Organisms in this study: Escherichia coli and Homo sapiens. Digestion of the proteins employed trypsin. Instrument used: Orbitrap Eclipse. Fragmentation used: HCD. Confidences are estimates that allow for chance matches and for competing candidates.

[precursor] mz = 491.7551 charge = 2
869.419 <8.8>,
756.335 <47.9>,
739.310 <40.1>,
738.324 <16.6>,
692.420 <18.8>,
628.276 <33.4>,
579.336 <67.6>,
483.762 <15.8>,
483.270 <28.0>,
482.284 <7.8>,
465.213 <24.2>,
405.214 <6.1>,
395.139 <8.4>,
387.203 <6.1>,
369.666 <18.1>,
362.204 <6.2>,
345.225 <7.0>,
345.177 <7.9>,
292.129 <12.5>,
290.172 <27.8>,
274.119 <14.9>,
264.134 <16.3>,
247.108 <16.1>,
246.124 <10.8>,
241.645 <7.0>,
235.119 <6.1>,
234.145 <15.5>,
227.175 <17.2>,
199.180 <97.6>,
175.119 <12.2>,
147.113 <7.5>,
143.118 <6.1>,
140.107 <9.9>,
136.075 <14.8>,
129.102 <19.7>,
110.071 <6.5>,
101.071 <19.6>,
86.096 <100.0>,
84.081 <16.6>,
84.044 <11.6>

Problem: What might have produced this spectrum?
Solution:
#1 LIQYCQSK [firm, 99%]

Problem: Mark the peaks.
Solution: 84.044 imm(Q-NH3), 84.081 imm(K-NH3), 86.096 imm(L/I), 101.071 imm(Q), 129.102 y1-H2O+, 136.075 imm(Y), 147.113 y1+, 199.180 a2+, 227.175 b2+, 234.145 y2+, 264.134 int QY-CO, 292.129 int QY, 345.177 y3-NH3+, 362.204 y3+, 369.666 y6-H2O++, 395.139 int QYC, 405.214 int IQY, 465.213 y4+, 628.276 y5+, 738.324 y6-H2O+, 739.310 y6-NH3+, 756.335 y6+, 869.419 y7+

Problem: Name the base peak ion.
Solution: Assignment for m/z 86.096: imm(L/I), i.e. the immonium ion of leucine or isoleucine.

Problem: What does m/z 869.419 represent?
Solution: The peak at m/z 869.419 is y7+: the last 7 residues (IQYCQSK), charge 1+.

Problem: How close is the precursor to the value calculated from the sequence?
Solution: From the calculated m/z, 491.7550, an error of +0.3 ppm follows.

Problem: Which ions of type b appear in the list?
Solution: b2.